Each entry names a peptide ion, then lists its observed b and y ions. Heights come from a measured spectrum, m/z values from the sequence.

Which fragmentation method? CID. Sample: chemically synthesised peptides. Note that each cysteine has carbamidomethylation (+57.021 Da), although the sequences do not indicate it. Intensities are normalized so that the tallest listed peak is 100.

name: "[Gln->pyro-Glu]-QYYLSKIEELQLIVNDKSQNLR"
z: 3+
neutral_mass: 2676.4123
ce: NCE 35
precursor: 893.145
mzs: [288.203,373.219,402.246,430.733,438.166,440.234,487.754,530.305,537.289,551.250,569.277,593.831,617.337,625.819,638.282,650.373,689.848,714.402,745.432,746.390,766.377,770.944,802.932,835.465,860.458,879.461,899.987,956.529,974.501,1008.504,1020.576,1064.092,1073.570,1074.565,1120.634,1137.546,1138.594,1186.654,1195.616,1202.166,1250.630,1252.158,1283.697,1299.738,1378.689,1427.797,1491.773,1604.857,1703.925,1932.995]
intensities: [1,10,4,2,23,5,8,8,12,14,7,9,44,8,16,13,5,7,32,34,2,10,6,18,20,13,5,100,64,12,44,77,79,43,11,28,18,31,3,1,6,5,2,14,16,3,12,4,2,4]
annotation: ["y2","y6²⁺","y3","y7²⁺","b3","b7²⁺","y8²⁺","y4","y9²⁺","b4","b9²⁺","y10²⁺","y5","b10²⁺","b5","y11²⁺","b11²⁺","y12²⁺","y6","b12²⁺","b6","y13²⁺","b13²⁺","y14²⁺","y7","b7","y15²⁺","y16²⁺","y8","b8","y17²⁺","y18²⁺","y9","b18²⁺","y19²⁺","b9","b19²⁺","y10","b20²⁺","y20²⁺","b10","b21²⁺","y21²⁺","y11","b11","y12","b12","b13","b14","b16"]

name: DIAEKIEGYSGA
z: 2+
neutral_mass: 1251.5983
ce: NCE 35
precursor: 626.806
mzs: [229.118,234.108,300.155,397.172,429.198,454.193,510.256,512.751,553.772,557.293,569.293,582.283,583.236,670.377,696.320,799.420,824.415,856.441,953.457,1019.504,1024.495,1106.536]
intensities: [14,31,8,9,12,54,5,27,19,8,2,22,29,29,11,100,23,15,18,95,62,18]
annotation: ["b2","y3","b3","y4","b4","y5","b9²⁺","y10²⁺","b10²⁺","b5","y11²⁺","b11²⁺","y6","b6","y7","b7","y8","b8","y9","b9","y10","b10"]

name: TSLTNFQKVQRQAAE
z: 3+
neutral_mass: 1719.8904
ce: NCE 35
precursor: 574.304
mzs: [189.087,219.098,401.214,403.219,465.262,510.280,517.262,529.291,602.825,652.359,659.847,702.353,710.371,716.389,751.907,766.913,787.426,792.389,801.421,810.429]
intensities: [5,2,1,3,6,5,3,6,10,2,33,10,77,6,17,100,50,2,6,14]
annotation: ["b2","y2","y7²⁺","b4","y8²⁺","b9²⁺","b5","y9²⁺","y10²⁺","b11²⁺","y11²⁺","y6","y12²⁺","b12²⁺","b13²⁺","y13²⁺","b14²⁺","b7","y7","y14²⁺"]

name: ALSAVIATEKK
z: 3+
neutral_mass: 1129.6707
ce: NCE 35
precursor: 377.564
mzs: [185.128,275.208,394.747,430.266,473.782,530.324]
intensities: [15,2,2,3,100,5]
annotation: ["b2","y2","y7²⁺","y8²⁺","y9²⁺","y10²⁺"]

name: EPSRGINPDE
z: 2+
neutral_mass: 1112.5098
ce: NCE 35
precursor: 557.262
mzs: [360.140,474.183,527.257,754.384]
intensities: [100,37,21,11]
annotation: ["y3","y4","b5","b7"]